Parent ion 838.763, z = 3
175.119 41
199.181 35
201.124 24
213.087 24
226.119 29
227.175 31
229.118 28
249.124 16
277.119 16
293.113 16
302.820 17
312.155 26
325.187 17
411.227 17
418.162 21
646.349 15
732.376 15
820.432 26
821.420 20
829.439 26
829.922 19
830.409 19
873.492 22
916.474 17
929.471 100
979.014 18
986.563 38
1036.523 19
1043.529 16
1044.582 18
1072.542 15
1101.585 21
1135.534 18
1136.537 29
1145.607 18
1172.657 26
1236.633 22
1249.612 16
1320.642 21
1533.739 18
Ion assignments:
175.119 → y1 +R
646.349 → y5
873.492 → y8 +GGL
986.563 → y9 +I
1101.585 → y10 +D
1533.739 → y13 +TW[Oxidation]E
929.471 → y16++ +PQV
979.014 → y17++ +V
1043.529 → y18++ +E
213.087 → b2-H2O
312.155 → b3-H2O
411.227 → b4-H2O
325.187 → internal VPQ
Putative IDs: {"ETVVEVPQVTW[Oxidation]EDIGGLEDVKR": 0.35}

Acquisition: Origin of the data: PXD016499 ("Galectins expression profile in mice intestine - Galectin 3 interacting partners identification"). This one is from Mus musculus. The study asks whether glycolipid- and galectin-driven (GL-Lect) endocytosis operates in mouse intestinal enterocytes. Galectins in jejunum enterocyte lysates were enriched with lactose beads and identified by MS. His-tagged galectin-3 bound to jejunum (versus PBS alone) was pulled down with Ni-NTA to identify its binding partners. Sample conditions: strain: C57BL/6; material: jejunum enterocytes. The enzyme used for digestion was trypsin. Fragmented by HCD.